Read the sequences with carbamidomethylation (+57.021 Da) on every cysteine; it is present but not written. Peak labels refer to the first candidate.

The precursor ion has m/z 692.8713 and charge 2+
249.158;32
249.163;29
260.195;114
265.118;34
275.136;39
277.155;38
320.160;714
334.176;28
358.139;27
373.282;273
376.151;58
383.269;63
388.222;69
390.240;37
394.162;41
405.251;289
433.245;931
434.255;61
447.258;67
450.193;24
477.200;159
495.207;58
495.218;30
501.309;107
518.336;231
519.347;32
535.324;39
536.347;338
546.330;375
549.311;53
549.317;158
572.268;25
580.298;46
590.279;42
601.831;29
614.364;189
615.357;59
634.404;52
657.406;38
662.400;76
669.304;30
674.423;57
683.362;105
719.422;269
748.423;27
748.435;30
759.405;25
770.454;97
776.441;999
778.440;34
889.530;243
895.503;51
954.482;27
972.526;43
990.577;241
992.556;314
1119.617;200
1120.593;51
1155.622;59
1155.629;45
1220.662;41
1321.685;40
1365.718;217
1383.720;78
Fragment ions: y2 +LK 260.195; y4 +QF 535.324; y6 +NV 748.435; y7 +F 895.503; y8 +P 992.556; y9 +Y 1155.622; y3-NH3 390.240; b3-NH3 376.151
Proposed sequence: QTYPFNVQFLK
How sure: 90%
Modified residues: none | Calculated mass: 1383.7187 Da | Precursor error: +6.8 ppm | Explained intensity: 8% | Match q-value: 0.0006 | Organism: Chryseobacterium nematophagum | Measured neutral mass: 1383.728 Da
Probable second peptide in the scan: YTETIGGIGGLFR [z=2] - b2 265.118; b3 394.162; b4 495.207; y5 549.317; y6 662.400; y7 719.422; y8 776.441; y9 889.530; y10 990.577; y11 1119.617; y12 1220.662

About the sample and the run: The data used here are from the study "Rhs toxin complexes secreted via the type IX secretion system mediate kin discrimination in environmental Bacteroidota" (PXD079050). The sample derives from Chryseobacterium nematophagum. Peptides were produced with trypsin as the protease. Instrument for these spectra: timsTOF HT.